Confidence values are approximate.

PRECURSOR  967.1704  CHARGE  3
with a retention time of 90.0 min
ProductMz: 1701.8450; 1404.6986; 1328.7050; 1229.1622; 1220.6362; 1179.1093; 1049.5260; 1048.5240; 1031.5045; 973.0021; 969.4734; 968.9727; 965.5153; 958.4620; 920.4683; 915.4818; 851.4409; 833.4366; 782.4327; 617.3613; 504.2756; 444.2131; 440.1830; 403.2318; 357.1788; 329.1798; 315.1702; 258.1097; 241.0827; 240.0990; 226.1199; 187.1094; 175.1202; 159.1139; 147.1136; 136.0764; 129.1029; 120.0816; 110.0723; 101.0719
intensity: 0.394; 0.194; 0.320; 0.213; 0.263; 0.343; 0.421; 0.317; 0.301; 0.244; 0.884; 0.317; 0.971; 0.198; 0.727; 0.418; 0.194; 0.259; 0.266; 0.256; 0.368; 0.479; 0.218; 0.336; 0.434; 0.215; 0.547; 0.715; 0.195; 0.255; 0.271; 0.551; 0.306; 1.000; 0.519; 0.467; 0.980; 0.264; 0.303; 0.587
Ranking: {"SVQEVNNSVIKPSIDQIQSSEITGQAK": "90%"}
Modified residues: none
Molecular formula: C122H207N35O46
Calculated mass: 2898.4934 Da
Precursor mass error: -1.4 ppm
Intensity explained: 63%
Residues whose order the peaks leave open: S1-V2, N6-I10, P12-I14, D15-I17, S20-E21, G24-A26
Fragment annotation: 159.11 -> a2; 129.10 -> y1-H2O; 920.47 -> y9; 258.11 -> internal-QE; 101.07 -> Imm-Q; 187.11 -> b2; 315.17 -> b3; 147.11 -> y1; 444.21 -> b4; 357.18 -> internal-VQE; 915.48 -> y17²⁺; 1701.85 -> y16; 504.28 -> y5; 1179.11 -> y22²⁺; 403.23 -> y4; 1048.52 -> y10; 1031.50 -> y10-NH3; 833.44 -> y8; 617.36 -> y6; 240.10 -> internal-QE-H2O; 329.18 -> y3-NH3; 1404.70 -> y13; 851.44 -> y16²⁺

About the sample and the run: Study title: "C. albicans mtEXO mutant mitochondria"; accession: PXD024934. The sample originates from Candida albicans. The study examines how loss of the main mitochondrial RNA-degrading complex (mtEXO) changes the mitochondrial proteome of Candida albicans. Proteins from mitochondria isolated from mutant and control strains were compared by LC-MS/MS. Enzymatic digestion was performed using trypsin. How were the spectra acquired? On LTQ Orbitrap Elite, using HCD.